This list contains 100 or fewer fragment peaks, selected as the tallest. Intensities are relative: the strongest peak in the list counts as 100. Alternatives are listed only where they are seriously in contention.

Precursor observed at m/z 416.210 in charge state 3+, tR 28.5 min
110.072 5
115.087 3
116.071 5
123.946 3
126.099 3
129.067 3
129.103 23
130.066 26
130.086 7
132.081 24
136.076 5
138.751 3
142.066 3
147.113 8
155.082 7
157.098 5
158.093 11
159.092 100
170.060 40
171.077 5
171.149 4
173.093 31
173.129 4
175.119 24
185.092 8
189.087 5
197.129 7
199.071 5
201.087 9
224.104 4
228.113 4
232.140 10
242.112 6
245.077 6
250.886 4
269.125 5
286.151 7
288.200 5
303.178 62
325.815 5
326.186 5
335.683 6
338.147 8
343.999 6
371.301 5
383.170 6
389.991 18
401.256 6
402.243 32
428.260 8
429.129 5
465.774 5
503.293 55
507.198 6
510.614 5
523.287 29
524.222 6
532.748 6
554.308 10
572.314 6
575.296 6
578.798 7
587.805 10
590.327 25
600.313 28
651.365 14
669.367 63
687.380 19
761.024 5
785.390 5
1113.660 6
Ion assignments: 175.119 y1+ | 232.140 y2+ | 303.178 y3+ | 402.243 y4+ | 503.293 y5+ | 590.327 y6+ | 687.380 y7+ | 158.093 y1-NH3+ | 286.151 y3-NH3+ | 572.314 y6-H2O+ | 669.367 y7-H2O+ | 335.683 y7-NH3++ | 129.067 int(AG) | 155.082 int(TA-H2O) | 157.098 int(PS-CO) | 171.077 int(ST-H2O) | 173.093 int(TA) | 185.092 int(PS) | 189.087 int(ST) | 159.092 immonium W
Candidates:
- WSTANPSTVAGR, almost certain
Modifications: none
Molecular formula: C53H83N17O18
Theoretical neutral mass: 1245.6102 Da
Matched intensity: 52%
Bonds covered: 7 of 11
Source protein: CLIP-associating protein 2 (CLASP2, O75122)
Organism: Homo sapiens
Neutral mass: 1245.608 Da
Order taken from the database: W1-N5

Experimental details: Organism of origin: Homo sapiens. Protease for the digest: trypsin. The fragments were produced by HCD.